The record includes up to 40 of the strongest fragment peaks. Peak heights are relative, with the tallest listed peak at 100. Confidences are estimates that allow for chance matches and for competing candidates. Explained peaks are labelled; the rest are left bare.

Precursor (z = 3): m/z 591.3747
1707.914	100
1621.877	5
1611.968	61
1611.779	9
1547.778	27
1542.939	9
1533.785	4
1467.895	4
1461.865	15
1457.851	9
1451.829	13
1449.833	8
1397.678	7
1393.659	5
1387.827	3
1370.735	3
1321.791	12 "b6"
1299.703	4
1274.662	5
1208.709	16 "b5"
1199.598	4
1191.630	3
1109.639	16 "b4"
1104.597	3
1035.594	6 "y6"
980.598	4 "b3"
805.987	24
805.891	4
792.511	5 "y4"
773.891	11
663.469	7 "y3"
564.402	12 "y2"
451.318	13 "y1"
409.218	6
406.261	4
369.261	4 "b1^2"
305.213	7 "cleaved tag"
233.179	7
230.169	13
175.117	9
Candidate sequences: {"[TMTpro]-K[TMTpro]NEEVLK[TMTpro]": 0.99}
Molecular formula: C61[13C]21H141N13[15N]6O22; Cleavages seen: 5 of 6; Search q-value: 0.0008; Protein: Transforming acidic coiled-coil-containing protein 2 (Tacc2, Q9JJG0); Position in protein: 1052-1058; Species: Mus musculus; Measured neutral mass: 1771.102 Da; Residues whose order the peaks leave open: N2-E3

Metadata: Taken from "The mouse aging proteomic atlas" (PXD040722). Sample species: Mus musculus. Recorded for this sample: strain: C57BL/6J; genotype: wild type; mixed in run: ages 6, 15, 24 and 30 months. The digesting enzyme was trypsin. The mass spectrometer was Orbitrap Fusion Lumos.